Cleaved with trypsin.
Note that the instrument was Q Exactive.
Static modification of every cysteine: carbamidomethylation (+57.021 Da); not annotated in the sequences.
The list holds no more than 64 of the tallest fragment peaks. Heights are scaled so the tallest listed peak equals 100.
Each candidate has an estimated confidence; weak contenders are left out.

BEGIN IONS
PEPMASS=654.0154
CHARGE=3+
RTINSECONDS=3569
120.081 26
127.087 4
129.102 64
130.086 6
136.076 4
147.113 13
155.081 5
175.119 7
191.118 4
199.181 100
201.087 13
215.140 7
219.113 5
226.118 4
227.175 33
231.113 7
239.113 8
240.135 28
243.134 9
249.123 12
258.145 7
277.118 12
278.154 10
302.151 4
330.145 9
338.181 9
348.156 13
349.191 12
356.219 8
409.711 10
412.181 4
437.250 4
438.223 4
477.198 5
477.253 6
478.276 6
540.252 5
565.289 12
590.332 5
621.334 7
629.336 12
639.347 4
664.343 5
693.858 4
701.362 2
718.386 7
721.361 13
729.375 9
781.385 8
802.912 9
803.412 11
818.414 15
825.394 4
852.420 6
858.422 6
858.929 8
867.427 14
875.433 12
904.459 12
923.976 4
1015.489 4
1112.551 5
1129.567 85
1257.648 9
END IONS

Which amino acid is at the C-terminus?
It is lysine (K).

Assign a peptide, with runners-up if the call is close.
- IIEFAEKPQGEQLQAMK [90%]

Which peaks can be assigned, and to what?
imm(F)	120.081
y1-H2O	129.102
y1-NH3	130.086
y1	147.113
int. FA-CO	191.118
a2	199.181
int. AE	201.087
int. IE-CO	215.140
int. FA	219.113
int. PQ	226.118
b2	227.175
int. EK-H2O	240.135
int. IE	243.134
int. EF-CO	249.123
int. EK	258.145
int. EF	277.118
y2	278.154
int. EFA-H2O	330.145
int. EFA	348.156
y3	349.191
b3	356.219
int. PQGE	412.181
int. EFAE	477.198
y4	477.253
y10²⁺	565.289
y5	590.332
y11²⁺	629.336
y12²⁺	693.858
y6-NH3	701.362
y6	718.386
y13²⁺	729.375
y14²⁺	802.912
y14²⁺+i	803.412
y15-H2O²⁺	858.422
y15-H2O²⁺+i	858.929
y15²⁺	867.427
y8	904.459
y16²⁺	923.976
y9-NH3	1015.489
y10-NH3	1112.551
y10	1129.567
Apparently also in the isolation window: THVVTTPGSGFGPGGEGFVR [z=3] - y1 175.119, b2 239.113, b3 338.181, b4 437.250, y4 478.276, b6 639.347, y6 664.343, y7 721.361, y8 818.414